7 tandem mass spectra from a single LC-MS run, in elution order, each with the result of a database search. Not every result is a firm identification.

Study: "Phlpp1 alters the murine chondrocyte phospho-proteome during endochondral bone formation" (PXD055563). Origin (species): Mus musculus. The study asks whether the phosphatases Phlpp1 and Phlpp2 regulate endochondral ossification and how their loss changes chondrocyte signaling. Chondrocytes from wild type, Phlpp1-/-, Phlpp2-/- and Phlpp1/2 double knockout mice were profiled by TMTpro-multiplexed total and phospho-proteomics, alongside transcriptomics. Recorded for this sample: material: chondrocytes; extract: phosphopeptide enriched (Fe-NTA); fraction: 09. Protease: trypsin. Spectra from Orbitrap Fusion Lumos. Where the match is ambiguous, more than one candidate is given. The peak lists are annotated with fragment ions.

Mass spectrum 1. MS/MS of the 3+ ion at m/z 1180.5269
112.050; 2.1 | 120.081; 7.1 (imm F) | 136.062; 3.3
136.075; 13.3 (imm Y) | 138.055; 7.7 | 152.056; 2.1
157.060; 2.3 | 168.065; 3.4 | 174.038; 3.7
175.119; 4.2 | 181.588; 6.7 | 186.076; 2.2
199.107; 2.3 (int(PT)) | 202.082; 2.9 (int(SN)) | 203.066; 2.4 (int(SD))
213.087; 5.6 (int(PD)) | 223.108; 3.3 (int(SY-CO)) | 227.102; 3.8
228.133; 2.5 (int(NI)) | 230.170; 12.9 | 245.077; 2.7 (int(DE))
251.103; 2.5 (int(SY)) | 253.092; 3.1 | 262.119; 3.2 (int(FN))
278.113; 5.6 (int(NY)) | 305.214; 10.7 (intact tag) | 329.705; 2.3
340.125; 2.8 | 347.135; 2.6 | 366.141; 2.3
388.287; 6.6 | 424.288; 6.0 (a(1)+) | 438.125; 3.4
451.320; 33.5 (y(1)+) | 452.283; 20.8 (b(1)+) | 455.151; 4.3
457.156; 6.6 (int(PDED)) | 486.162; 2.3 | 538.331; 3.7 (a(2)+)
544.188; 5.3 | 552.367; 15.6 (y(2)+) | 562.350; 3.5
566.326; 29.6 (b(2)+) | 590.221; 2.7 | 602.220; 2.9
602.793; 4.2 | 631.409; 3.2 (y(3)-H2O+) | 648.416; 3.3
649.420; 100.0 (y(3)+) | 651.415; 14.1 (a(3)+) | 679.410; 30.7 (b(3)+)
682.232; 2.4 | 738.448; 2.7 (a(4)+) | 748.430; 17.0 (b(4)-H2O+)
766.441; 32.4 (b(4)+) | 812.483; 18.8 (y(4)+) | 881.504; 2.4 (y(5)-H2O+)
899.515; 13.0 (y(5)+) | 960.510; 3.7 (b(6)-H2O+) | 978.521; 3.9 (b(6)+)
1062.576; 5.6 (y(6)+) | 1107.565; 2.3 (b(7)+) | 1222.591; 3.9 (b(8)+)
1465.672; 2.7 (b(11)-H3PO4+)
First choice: (+304.21)-FNISPDEDS(+79.97)SSYSSNSDFNYSYPTK(+304.21)
P(correct): 0.20
Not ruled out: (+304.21)-FNISPDEDSS(+79.97)SYSSNSDFNYSYPTK(+304.21) (prob. 0.20); (+304.21)-FNISPDEDSSS(+79.97)YSSNSDFNYSYPTK(+304.21) (prob. 0.15); (+304.21)-FNISPDEDSSSYSSNS(+79.97)DFNYSYPTK(+304.21) (prob. 0.15)

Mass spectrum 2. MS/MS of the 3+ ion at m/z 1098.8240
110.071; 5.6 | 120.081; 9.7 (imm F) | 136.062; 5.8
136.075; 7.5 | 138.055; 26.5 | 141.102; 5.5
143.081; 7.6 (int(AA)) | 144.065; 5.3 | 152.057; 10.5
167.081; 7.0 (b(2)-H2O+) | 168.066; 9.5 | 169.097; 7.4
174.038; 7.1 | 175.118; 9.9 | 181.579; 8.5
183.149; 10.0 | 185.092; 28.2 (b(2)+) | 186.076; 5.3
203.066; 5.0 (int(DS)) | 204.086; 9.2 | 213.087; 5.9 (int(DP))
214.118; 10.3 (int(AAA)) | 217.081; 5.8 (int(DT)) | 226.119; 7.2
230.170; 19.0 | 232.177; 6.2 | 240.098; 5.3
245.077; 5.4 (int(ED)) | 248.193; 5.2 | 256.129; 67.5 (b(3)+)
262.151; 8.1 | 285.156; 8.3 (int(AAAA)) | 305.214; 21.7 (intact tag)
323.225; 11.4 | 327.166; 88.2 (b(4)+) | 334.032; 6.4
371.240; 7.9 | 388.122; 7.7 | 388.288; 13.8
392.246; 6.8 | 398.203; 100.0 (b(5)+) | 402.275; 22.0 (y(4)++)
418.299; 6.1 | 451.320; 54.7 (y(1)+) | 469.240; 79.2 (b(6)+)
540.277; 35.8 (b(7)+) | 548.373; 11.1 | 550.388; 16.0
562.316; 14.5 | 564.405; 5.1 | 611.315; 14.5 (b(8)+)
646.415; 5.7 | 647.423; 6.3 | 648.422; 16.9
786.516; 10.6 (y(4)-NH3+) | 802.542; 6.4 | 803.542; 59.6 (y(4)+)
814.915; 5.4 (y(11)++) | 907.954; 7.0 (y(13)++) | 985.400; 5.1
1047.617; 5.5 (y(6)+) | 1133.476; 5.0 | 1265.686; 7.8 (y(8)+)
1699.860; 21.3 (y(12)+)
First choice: (+42.01)-AAAAAAAAAAGDS(+79.97)DSWDADTFSMEDPVRK(+304.21)
P(correct): 0.55
Not ruled out: (+42.01)-AAAAAAAAAAGDSDS(+79.97)WDADTFSMEDPVRK(+304.21) (prob. 0.45)

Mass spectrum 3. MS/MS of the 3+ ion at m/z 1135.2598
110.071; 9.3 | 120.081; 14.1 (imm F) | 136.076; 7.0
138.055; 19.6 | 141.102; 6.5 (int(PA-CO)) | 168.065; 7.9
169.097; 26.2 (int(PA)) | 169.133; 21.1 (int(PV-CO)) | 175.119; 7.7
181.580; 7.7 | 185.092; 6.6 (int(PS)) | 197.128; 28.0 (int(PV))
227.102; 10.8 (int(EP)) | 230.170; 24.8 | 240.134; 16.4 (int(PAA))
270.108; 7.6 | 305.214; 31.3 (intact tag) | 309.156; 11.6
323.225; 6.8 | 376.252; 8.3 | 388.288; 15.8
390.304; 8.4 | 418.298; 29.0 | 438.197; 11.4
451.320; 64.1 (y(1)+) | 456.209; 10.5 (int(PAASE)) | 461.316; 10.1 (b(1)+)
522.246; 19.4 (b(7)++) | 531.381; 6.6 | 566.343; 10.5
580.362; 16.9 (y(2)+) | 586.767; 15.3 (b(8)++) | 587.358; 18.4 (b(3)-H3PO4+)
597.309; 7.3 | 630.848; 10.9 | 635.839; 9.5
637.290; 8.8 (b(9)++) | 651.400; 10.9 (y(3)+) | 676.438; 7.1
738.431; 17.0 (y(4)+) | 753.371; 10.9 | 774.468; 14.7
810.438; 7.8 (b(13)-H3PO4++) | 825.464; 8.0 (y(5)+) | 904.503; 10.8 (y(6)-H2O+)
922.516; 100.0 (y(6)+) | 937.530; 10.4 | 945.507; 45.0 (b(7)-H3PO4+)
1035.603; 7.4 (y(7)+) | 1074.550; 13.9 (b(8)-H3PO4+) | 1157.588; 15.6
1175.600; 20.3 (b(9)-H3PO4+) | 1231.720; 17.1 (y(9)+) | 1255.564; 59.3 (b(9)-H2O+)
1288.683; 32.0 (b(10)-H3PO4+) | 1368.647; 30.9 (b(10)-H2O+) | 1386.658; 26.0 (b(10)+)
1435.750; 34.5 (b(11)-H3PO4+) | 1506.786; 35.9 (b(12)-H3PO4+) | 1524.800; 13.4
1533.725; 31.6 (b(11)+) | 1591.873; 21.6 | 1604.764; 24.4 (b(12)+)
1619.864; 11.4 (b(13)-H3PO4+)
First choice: (+304.21)-RGS(+79.97)GSVDETLFALPAASEPVIPSSAEK(+304.21)
P(correct): 0.60
Not ruled out: (+304.21)-RGSGS(+79.97)VDETLFALPAASEPVIPSSAEK(+304.21) (prob. 0.40)
From protein: Reticulon-4 (Rtn4, Q99P72)
Protein positions: 163-189
Protein's organism: Mus musculus

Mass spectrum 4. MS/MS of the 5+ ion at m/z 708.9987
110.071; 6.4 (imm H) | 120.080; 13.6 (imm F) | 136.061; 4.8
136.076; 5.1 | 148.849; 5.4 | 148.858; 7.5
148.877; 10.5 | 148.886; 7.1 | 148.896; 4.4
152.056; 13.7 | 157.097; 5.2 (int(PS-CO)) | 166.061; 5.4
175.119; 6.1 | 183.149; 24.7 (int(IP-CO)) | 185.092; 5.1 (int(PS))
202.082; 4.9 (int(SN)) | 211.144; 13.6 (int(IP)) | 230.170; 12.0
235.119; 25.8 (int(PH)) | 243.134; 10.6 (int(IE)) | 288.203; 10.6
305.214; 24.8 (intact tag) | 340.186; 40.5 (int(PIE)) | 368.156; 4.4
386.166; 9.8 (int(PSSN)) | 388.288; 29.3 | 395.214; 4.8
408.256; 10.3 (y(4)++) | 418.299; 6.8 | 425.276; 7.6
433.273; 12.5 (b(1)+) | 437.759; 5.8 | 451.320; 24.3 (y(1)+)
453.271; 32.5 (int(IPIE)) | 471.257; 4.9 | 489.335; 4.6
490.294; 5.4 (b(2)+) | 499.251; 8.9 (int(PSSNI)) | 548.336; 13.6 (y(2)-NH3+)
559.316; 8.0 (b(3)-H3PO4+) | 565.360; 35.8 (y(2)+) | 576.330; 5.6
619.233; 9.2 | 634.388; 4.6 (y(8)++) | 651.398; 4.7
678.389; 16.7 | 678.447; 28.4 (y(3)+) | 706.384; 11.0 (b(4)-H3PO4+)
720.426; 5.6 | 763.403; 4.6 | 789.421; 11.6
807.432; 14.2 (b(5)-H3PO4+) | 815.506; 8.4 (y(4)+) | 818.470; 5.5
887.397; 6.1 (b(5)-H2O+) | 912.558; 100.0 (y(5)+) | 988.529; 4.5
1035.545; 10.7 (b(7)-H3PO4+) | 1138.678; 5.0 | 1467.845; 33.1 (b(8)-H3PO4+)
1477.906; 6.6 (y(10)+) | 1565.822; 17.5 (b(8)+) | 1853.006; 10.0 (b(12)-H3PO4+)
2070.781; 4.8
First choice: (+304.21)-QGS(+79.97)FTIDK(+304.21)PSSNIPIELIPHINK(+304.21)
P(correct): 0.98
Formula: C139[13C]21H262N33[15N]6O47P
From protein: Centrosomal protein of 170 kDa (Cep170, Q6A065)
Protein positions: 827-849
Protein's organism: Mus musculus

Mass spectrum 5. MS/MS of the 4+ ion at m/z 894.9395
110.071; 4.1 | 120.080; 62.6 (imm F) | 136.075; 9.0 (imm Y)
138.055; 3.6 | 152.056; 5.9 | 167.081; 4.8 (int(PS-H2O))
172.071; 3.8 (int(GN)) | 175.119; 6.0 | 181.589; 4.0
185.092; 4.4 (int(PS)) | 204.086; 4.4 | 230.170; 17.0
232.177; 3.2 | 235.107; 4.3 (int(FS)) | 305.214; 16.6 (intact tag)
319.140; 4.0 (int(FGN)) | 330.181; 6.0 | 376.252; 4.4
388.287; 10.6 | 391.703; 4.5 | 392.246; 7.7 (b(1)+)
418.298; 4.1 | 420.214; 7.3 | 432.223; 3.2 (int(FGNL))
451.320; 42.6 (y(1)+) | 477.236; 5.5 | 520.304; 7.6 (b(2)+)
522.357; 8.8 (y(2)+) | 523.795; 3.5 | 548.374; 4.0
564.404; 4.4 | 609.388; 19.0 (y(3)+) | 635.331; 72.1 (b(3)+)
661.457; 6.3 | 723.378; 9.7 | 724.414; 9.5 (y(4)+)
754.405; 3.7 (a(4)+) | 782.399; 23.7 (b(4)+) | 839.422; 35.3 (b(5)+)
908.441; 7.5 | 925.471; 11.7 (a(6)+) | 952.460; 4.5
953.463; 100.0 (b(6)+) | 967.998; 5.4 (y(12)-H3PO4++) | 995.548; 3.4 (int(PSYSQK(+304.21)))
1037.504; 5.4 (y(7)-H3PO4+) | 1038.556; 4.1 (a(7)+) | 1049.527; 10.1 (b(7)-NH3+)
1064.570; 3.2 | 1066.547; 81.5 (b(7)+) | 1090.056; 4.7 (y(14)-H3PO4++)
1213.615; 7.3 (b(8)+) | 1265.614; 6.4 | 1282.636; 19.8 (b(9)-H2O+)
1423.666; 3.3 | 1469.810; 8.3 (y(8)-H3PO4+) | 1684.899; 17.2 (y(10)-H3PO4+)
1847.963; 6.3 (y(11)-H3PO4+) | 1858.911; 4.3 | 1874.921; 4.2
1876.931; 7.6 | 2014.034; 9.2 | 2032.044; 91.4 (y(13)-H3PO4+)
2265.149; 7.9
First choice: (+304.21)-SQDFGNLFSFPSYSQK(+304.21)S(+79.97)EDDSAK(+304.21)
P(correct): 0.95
Formula: C137[13C]21H238N31[15N]6O54P
From protein: DNA topoisomerase 2-beta (Top2b, Q64511)
Protein positions: 1428-1450
Protein's organism: Mus musculus

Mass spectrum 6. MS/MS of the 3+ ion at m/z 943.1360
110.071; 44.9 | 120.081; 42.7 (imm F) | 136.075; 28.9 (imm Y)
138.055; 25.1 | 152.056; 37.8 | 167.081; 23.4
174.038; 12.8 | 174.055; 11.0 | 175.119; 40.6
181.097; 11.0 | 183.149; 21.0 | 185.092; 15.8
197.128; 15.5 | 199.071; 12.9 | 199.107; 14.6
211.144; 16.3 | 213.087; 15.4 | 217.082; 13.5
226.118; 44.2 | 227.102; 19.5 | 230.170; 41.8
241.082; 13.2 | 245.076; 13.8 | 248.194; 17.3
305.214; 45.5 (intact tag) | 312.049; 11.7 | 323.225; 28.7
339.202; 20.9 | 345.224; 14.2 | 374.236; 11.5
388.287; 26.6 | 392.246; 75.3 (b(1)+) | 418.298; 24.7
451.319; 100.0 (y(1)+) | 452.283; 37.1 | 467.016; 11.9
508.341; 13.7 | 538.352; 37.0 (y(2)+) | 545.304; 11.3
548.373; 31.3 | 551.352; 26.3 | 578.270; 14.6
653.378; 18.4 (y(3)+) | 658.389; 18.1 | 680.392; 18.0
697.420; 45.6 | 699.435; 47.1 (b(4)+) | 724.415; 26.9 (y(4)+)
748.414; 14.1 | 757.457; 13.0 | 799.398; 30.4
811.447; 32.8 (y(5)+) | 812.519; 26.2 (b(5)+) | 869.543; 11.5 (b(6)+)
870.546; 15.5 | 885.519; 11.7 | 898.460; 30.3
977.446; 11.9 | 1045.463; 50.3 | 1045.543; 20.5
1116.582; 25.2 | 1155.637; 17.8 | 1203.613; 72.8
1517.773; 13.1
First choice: (+304.21)-SPPLLGSES(+79.97)PYEDFLSADSK(+304.21)
P(correct): 0.40
Not ruled out: (+304.21)-SPPLLGS(+79.97)ESPYEDFLSADSK(+304.21) (prob. 0.40); (+304.21)-SPPLLGSESPY(+79.97)EDFLSADSK(+304.21) (prob. 0.05)
From protein: Microtubule-associated protein 1B (Map1b, P14873)
Protein positions: 1395-1414
Protein's organism: Mus musculus

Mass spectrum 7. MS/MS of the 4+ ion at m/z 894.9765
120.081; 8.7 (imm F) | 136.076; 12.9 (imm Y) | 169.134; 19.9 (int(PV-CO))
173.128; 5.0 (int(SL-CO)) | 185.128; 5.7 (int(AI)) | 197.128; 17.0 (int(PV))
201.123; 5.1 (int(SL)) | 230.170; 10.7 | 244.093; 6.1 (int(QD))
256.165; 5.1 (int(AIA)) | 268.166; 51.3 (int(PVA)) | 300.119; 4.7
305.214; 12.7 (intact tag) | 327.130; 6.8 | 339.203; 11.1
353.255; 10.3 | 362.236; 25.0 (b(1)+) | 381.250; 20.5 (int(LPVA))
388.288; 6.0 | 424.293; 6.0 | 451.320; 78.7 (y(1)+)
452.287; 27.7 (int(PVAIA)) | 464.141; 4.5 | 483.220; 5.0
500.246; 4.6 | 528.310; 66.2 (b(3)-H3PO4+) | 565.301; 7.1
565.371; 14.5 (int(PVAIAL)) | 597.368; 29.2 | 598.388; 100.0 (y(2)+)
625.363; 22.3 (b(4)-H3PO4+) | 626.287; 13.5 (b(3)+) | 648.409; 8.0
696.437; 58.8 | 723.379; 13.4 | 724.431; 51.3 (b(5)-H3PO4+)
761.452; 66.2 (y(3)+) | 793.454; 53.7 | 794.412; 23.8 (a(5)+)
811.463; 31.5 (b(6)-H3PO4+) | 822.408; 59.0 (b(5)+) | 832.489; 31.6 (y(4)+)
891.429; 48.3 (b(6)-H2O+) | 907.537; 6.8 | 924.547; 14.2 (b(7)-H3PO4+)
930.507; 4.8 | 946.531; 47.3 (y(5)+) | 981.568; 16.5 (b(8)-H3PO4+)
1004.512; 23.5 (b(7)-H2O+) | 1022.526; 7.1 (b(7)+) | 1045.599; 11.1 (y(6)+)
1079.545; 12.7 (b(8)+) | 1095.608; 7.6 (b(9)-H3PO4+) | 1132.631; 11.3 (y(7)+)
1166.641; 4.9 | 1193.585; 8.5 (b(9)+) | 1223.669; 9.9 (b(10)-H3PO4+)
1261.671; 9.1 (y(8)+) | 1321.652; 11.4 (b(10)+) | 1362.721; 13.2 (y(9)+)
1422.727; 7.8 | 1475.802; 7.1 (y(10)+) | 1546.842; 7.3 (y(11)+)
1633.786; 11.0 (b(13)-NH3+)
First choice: (+304.21)-GPS(+79.97)PVSLGNQDTLPVAIALTESVNAYFK(+304.21)
P(correct): 0.99
Formula: C146[13C]14H257N34[15N]4O51P
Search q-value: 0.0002
From protein: F-BAR domain only protein 2 (Fcho2, Q3UQN2)
Protein positions: 530-557
Protein's organism: Mus musculus